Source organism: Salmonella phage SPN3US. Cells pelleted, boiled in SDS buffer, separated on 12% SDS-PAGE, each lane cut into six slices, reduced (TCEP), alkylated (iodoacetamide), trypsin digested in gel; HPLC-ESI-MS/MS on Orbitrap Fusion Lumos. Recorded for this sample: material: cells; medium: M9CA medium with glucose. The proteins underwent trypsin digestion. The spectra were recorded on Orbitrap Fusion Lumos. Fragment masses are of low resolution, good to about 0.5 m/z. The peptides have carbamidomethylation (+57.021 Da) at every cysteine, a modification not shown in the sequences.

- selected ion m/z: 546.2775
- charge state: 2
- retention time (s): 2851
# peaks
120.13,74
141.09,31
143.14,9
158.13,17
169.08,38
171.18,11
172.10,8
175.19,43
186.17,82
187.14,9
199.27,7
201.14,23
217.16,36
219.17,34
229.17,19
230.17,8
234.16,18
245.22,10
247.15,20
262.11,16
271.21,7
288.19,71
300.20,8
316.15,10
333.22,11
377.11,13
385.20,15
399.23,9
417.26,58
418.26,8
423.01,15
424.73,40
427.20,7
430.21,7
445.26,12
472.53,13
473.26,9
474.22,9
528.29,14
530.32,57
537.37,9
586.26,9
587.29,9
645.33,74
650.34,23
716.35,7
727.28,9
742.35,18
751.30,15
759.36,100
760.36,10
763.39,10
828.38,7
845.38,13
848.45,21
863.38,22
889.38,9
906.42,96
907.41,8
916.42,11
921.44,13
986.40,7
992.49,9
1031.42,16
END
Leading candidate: ANFNDIELR [near certain]
PTMs: none; Elemental formula: C47H74N14O16; Bonds covered: 7 of 8; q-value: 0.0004; Taxon: Salmonella phage; Measured neutral mass: 1090.540 Da
Peak assignments:
  120.13 F immonium
  158.13 a2 or y1-NH3
  169.08 b2-NH3
  175.19 y1
  186.17 b2
  271.21 y2-NH3
  288.19 y2
  316.15 b3-NH3
  333.22 b3
  399.23 y3-H2O
  417.26 y3
  418.26 y3 isotope
  430.21 b4-NH3
  530.32 y4
  537.37 prec-H2O++
  645.33 y5
  742.35 y6-NH3
  759.36 y6
  760.36 y6 isotope
  906.42 y7
  907.41 y7 isotope